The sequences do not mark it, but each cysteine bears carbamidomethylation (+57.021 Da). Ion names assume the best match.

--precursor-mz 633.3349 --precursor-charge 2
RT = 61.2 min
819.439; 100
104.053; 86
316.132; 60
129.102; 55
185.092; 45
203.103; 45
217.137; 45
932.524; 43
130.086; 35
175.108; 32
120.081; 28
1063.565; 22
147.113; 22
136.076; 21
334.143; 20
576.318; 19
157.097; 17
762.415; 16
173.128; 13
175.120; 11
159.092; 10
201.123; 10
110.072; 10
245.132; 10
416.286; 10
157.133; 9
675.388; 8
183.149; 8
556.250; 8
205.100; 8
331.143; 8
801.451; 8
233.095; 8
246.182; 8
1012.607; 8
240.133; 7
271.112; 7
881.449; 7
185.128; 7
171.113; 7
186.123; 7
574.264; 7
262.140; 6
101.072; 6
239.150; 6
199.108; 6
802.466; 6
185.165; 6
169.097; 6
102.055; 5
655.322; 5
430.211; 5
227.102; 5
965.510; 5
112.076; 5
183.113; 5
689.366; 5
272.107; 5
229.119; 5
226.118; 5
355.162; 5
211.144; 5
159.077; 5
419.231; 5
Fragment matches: 147.11 -> y1, 246.18 -> y2, 416.29 -> y4, 576.32 -> y5, 675.39 -> y6, 762.42 -> y7, 819.44 -> y8, 932.52 -> y9, 1063.57 -> y10, 203.10 -> b2, 334.14 -> b3, 129.10 -> y1-H2O, 130.09 -> y1-NH3, 185.09 -> b2-H2O, 316.13 -> b3-H2O, 175.11 -> a2, 171.11 -> IG internal, 205.10 -> TM-CO internal, 217.14 -> MI-CO internal, 233.10 -> TM internal, 245.13 -> MI internal, 331.14 -> CGL internal, 430.21 -> VCGL internal, 104.05 -> imm(M)
Interpretation: TTMIGSVCGLVK
Estimated probability: 99%
PTMs: only the fixed ones
Elemental formula: C53H96N14O17S2
Share of listed intensity explained: 70%
Bond coverage: 9 of 11
Residues the ladder does not order: G9-L10

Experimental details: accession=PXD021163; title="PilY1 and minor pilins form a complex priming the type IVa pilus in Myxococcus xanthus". Sample from Myxococcus xanthus DK 1622. Sample conditions: strain: DK1622 derivative. The protease here was trypsin. Tandem mass spectra were obtained on Q Exactive.